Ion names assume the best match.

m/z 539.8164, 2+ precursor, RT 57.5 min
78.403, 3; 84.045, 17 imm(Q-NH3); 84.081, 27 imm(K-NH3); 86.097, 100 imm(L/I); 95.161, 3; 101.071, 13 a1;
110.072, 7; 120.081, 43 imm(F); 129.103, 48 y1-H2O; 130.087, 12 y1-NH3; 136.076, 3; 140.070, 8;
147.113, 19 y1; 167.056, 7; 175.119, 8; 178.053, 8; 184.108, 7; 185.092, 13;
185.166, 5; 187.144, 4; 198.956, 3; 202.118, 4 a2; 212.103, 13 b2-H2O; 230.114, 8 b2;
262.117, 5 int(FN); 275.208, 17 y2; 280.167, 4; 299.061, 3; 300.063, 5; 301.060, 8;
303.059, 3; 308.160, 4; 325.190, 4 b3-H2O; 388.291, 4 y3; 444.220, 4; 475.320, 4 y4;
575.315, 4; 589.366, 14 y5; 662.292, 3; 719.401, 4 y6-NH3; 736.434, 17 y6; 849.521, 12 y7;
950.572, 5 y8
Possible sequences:
1) QTIFNSIKK | almost certain
Mods: none
Theoretical neutral mass: 1077.6182 Da
Mass error: +0.0 ppm
Matched intensity: 77%
Bonds covered: 8 of 8
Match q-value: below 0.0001
Protein match: Pyruvate dehydrogenase E1 component subunit beta (LtaPh_2518000, A0A640KP99)
Protein's organism: Leishmania tarentolae
Neutral mass: 1077.618 Da

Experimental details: Species in the dataset: Leishmania tarentolae and Trypanosoma cruzi cruzi. Proteolysis: trypsin. Instrument: Q Exactive.